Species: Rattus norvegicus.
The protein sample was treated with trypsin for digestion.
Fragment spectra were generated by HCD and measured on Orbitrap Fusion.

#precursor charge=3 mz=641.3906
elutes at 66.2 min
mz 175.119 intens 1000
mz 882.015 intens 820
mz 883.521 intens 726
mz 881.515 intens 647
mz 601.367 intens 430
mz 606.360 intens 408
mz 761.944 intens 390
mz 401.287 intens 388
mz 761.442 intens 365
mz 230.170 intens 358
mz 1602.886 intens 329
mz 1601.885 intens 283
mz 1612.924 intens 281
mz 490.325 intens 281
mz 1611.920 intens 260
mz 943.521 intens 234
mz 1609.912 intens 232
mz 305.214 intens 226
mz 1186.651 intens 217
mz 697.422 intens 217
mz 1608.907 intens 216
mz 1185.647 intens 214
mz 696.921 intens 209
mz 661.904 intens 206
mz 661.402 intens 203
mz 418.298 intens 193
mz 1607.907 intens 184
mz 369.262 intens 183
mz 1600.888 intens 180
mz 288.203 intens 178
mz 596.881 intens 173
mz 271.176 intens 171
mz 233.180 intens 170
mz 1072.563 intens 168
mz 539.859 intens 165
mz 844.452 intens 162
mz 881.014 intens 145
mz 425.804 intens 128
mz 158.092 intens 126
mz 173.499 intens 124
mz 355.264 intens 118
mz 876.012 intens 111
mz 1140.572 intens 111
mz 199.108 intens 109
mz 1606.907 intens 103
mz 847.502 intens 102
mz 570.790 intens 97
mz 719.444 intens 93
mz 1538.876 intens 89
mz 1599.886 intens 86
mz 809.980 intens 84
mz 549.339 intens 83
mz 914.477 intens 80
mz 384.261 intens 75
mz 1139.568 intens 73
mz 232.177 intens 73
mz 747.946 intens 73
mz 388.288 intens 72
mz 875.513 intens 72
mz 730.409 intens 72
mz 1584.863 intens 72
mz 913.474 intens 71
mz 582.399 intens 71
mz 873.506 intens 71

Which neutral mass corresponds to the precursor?
Using (m/z − 1.00728) × 3, the mass is 1921.150 Da.

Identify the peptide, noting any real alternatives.
(+304.21)-K(+304.21)LEVNEAELLR
Confidence in the match: 0.99
Also possible: -

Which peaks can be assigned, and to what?
158.092 y1-NH3+; 175.119 y1+; 271.176 y2-NH3+; 288.203 y2+; 305.214 whole tag; 369.262 b1++; 384.261 y3-NH3+; 401.287 y3+; 425.804 b2++; 490.325 b3++; 539.859 b4++; 596.881 b5++; 601.367 y5+; 661.402 b6++; 661.904 b6++ 13C; 696.921 b7++; 697.422 b7++ 13C; 730.409 y6+; 761.442 b8++; 761.944 b8++ 13C; 844.452 y7+; 943.521 y8+; 1072.563 y9+; 1185.647 y10+; 1186.651 y10+ 13C

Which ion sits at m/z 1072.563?
m/z 1072.563 is identified as y9+, representing the last 9 residues (EVNEAELLR), charge 1+.

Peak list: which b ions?
b1, b2, b3, b4, b5, b6, b7 and b8.